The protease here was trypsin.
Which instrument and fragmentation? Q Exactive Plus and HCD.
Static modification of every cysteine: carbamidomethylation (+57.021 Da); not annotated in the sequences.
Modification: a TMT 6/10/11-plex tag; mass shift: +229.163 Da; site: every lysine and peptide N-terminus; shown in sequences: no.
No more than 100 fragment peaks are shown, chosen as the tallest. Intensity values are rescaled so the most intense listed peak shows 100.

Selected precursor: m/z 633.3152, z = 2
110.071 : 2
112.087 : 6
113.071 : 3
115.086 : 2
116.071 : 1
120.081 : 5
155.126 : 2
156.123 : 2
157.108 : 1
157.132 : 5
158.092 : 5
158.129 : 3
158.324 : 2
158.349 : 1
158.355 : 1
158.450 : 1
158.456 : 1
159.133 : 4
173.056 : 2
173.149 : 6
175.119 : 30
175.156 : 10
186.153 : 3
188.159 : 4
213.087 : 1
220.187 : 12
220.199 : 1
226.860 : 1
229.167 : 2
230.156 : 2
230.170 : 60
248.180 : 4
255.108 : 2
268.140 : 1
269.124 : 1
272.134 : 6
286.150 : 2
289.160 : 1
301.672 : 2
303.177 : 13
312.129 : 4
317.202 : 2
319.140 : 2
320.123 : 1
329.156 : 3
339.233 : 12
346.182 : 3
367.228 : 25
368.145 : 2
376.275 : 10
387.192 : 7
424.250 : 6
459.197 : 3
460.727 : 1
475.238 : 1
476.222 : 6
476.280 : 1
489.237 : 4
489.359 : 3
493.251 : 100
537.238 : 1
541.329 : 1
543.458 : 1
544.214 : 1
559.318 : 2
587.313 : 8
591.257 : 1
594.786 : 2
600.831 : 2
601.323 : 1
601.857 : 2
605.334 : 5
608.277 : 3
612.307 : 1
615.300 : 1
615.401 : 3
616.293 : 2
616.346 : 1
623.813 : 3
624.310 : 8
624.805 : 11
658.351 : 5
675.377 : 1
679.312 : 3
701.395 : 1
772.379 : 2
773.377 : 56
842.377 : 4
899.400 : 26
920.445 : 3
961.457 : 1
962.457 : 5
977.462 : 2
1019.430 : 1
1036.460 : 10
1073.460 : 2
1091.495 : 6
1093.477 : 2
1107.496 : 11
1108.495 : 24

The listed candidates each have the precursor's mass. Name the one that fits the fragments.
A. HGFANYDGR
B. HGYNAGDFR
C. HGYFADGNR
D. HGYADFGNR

D = HGYADFGNR. Matched b and y ions stand at 6 for A, 9 for B, 14 for C and 18 for D.

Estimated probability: 0.99
What each peak is: 110.071 imm(H); 112.087 imm(R-NH3); 120.081 imm(F); 157.108 y1-H2O; 158.092 y1-NH3; 175.119 y1; 230.170 cleaved tag; 272.134 y2-NH3; 289.160 y2; 319.140 int. FGN; 320.123 int. DFG; 329.156 y3-NH3; 339.233 a1; 346.182 y3; 367.228 b1; 387.192 b5++; 424.250 b2; 460.727 b6++; 475.238 y4-H2O; 476.222 y4-NH3; 489.237 b7++; 493.251 y4; 559.318 a3; 587.313 b3; 608.277 y5; 624.310 prec-H2O++; 624.805 prec-NH3++; 658.351 b4; 679.312 y6; 773.377 b5; 842.377 y7; 899.400 y8; 920.445 b6; 977.462 b7